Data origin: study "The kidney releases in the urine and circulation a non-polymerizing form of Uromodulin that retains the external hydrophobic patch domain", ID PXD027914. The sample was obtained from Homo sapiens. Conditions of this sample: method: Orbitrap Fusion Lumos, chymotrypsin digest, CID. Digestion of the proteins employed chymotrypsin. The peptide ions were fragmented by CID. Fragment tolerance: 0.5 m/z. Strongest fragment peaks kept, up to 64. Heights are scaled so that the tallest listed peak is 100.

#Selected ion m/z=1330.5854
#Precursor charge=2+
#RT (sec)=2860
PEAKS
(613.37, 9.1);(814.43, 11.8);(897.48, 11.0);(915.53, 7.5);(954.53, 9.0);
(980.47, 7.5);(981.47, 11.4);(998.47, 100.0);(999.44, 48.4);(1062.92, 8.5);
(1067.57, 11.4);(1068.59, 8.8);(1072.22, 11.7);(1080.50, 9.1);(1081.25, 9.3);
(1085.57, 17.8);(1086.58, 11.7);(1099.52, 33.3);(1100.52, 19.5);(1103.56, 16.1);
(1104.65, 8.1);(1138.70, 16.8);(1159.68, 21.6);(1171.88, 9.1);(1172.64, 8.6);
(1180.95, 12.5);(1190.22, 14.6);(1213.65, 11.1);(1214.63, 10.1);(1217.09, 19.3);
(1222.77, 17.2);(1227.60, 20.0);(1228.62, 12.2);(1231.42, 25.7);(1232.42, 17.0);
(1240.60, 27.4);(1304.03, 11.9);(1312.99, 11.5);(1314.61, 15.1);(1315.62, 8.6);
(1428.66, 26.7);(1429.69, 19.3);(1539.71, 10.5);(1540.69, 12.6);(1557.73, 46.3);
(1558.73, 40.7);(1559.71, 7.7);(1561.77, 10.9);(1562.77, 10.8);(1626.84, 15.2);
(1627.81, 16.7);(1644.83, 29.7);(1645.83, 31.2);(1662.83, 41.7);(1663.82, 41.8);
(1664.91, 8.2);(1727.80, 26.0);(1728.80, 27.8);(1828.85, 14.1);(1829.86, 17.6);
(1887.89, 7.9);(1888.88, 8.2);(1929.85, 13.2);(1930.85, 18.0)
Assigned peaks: 998.47 y(9), 999.44 y(9) isotope, 1557.73 y(14), 1663.82 b(16) isotope, 1662.83 b(16), 1558.73 y(14) isotope, 1099.52 y(10), 1645.83 b(16)-H2O isotope, 1644.83 b(16)-H2O, 1728.80 y(16) isotope, 1428.66 y(13), 1727.80 y(16), 1227.60 y(11), 1100.52 y(10) isotope, 1429.69 y(13) isotope, 1930.85 y(18) isotope, 1085.57 b(11)-H2O, 1829.86 y(17) isotope, 1103.56 b(11), 1314.61 y(12), 1828.85 y(17), 1929.85 y(18), 1540.69 y(14)-NH3, 1228.62 y(11) isotope, 814.43 b(8)-H2O, 981.47 y(9)-NH3, 1561.77 b(15), 1562.77 b(15) isotope, 1539.71 y(14)-H2O, 1315.62 y(12) isotope, 1888.88 b(18) isotope, 1104.65 b(11) isotope, 1887.89 b(18), 980.47 y(9)-H2O, 915.53 b(9)-H2O
Candidate: EVDGTTQTTGIENSKTPQNSADCTY
Estimated probability: 0.90
Other contenders: none found
Modified residues: none | Calculated monoisotopic mass: 2659.1555 Da | Observed mass: 2659.156 Da | Residues whose order the peaks leave open: E1-Q7, G10-I11, P17-Q18, N19-Y25